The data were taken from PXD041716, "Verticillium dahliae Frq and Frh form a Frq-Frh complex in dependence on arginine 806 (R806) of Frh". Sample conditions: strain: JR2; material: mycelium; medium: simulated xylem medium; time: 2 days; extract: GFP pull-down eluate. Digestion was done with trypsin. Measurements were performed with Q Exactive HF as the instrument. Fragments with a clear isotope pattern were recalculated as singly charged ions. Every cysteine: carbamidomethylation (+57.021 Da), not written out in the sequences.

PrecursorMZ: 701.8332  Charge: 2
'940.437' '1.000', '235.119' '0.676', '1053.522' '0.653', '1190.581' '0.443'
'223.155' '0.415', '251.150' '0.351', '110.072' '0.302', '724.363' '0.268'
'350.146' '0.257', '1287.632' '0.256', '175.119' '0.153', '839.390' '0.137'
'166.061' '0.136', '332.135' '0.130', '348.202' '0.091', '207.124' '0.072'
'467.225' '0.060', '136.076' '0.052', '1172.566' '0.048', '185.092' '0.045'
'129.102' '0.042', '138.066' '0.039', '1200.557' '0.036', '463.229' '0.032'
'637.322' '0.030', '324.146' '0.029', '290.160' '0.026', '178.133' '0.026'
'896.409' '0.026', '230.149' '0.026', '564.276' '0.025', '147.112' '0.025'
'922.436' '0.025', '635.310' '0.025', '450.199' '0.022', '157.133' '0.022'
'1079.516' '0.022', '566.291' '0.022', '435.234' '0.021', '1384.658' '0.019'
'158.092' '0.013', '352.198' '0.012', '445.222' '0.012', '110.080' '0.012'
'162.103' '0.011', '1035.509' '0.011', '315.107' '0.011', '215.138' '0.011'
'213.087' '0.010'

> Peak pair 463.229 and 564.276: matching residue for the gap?
The residue mass of threonine (T) is 101.048, which matches the gap of 101.047.

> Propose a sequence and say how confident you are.
DPHITDSAVYER 0.99

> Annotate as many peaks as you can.
110.072 is immonium H, 136.076 is immonium Y, 158.092 is y(1)-NH3, 175.119 is y(1), 185.092 is a(2), 207.124 is int. PH-CO, 213.087 is b(2), 215.138 is int. IT, 223.155 is int. HI-CO, 235.119 is int. PH, 251.150 is int. HI, 332.135 is b(3)-H2O, 348.202 is int. PHI, 350.146 is b(3), 352.198 is int. HIT, 435.234 is a(4), 445.222 is b(4)-H2O, 450.199 is y(3)-NH3, 463.229 is b(4), 467.225 is y(3), 564.276 is b(5), 566.291 is y(4), 635.310 is y(11)-H2O^2, 724.363 is y(6), 839.390 is y(7), 940.437 is y(8), 1035.509 is y(9)-H2O, 1053.522 is y(9), 1172.566 is y(10)-H2O, 1190.581 is y(10), 1287.632 is y(11)

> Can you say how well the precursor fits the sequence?
theoretical_mz=701.8335; error=-0.4 ppm.

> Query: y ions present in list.
y1, y3, y4, y6, y7, y8, y9, y10 and y11.